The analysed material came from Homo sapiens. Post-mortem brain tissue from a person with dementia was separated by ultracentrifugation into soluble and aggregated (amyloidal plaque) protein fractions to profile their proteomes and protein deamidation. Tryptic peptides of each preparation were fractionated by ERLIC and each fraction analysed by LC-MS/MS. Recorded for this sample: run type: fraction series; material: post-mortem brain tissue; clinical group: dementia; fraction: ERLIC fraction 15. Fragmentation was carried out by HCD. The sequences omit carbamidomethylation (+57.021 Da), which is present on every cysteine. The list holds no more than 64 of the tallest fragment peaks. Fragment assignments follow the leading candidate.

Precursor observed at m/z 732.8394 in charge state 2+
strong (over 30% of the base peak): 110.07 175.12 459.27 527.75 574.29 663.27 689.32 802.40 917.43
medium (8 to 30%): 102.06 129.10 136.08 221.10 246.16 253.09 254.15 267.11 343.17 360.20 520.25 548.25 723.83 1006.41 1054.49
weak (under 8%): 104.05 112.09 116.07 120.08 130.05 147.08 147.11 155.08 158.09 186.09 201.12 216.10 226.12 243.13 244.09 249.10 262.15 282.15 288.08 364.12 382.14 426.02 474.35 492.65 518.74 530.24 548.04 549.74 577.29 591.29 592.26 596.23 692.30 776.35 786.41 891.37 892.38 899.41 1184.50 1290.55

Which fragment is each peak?
E immonium: 102.06
H immonium: 110.07
R-NH3 immonium: 112.09
y1-NH3: 158.09
y1: 175.12
internal NA: 186.09
internal LE: 243.13
y2: 246.16
internal EH-H2O: 249.10
internal HD: 253.09
a3: 254.15
internal EH: 267.11
b3: 282.15
y3-NH3: 343.17
y3: 360.20
internal EHD-H2O: 364.12
internal EHD: 382.14
y4: 459.27
y9-H2O²⁺: 518.74
a5: 520.25
y9²⁺: 527.75
b5-H2O: 530.24
b5: 548.25
y5: 574.29
y10²⁺: 592.26
b6: 663.27
y6: 689.32
parent-H2O²⁺: 723.83
b7: 776.35
y7: 802.40
y8-H2O: 899.41
y8: 917.43
b9: 1006.41
y9: 1054.49
b12: 1290.55

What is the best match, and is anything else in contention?
- (pyro)-QGLEHDLDDVNAR (prob. 0.99)